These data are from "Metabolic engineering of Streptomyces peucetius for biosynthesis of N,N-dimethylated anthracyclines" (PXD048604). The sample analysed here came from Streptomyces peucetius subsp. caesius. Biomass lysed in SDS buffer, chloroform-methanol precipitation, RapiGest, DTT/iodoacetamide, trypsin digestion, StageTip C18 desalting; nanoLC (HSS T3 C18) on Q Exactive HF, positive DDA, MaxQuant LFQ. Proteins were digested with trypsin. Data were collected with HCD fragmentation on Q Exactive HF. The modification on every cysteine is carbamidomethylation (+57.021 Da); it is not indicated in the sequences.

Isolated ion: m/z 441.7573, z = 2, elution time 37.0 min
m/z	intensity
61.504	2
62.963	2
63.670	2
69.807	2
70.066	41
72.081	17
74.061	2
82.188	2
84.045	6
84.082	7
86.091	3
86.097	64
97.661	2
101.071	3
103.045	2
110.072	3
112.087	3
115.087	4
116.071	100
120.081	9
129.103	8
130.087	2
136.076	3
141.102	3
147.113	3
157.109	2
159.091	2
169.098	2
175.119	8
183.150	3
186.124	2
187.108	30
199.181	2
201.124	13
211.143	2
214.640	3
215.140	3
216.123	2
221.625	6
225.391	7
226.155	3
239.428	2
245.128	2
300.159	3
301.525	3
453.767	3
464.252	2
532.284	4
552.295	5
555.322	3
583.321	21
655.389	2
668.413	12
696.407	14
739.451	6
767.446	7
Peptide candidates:
* DRTPLIAP (probable)
Formula: C39H67N11O12 | Matched intensity: 65% | Cleavages seen: 3 of 7 | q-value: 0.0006 | Source protein: Superoxide dismutase (OGH68_11990, A0ABY6I5M7) | Residues: 204-211 | Order not shown by the fragments: D1-L5
Interpreted peaks: 70.066 immonium P; 74.061 immonium T; 86.097 immonium L/I; 112.087 immonium R-NH3; 116.071 y1; 169.098 y2-H2O; 183.150 int(PL-CO); 187.108 y2; 211.143 int(PL); 583.321 b5; 668.413 a6; 696.407 b6; 739.451 a7; 767.446 b7